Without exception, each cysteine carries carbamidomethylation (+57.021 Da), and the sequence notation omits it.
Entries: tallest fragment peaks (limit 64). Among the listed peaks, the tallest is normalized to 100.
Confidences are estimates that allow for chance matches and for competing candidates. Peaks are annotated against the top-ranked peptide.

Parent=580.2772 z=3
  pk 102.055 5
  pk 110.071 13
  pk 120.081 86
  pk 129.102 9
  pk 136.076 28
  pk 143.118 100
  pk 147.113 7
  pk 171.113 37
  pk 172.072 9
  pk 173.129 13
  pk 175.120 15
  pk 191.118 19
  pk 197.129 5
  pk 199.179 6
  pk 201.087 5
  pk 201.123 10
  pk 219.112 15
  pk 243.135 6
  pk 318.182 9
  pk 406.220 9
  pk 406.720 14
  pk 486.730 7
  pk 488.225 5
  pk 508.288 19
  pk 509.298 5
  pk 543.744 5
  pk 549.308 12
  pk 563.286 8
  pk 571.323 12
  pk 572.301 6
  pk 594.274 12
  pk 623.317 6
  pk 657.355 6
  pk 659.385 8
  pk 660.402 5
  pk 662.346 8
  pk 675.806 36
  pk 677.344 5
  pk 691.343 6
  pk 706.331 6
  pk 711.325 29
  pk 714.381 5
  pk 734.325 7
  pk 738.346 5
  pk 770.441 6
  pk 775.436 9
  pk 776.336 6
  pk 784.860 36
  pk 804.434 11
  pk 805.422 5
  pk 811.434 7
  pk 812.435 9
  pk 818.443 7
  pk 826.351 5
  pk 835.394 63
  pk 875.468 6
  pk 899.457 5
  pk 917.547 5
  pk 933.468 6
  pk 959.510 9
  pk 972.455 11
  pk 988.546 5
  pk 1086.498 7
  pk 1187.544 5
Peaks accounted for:
143.118: a2
120.081: imm. F
835.394: y7
171.113: b2
784.860: y13^2
675.806: y11^2
711.325: y12^2
136.076: imm. Y
191.118: internal FA-CO
508.288: y4
175.120: y1
219.112: internal FA
110.071: imm. H
594.274: y10^2
972.455: y8
318.182: b3
486.730: y8^2
1086.498: y9
623.317: y5
1187.544: y10
738.346: y6
Peptide: AVFAYTNHPDDYGLR 99%
Elemental formula: C79H111N21O24; Theoretical neutral mass: 1737.8111 Da; Precursor mass error: -0.8 ppm; Explained intensity: 65%; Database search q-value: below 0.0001; Observed mass: 1737.810 Da; Stretches of unproven order: A1-V2, Y12-L14

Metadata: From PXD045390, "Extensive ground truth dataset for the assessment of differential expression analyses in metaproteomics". Proteins were subjected to digestion with trypsin. The instrument was Orbitrap Exploris 480, and the fragmentation method was HCD.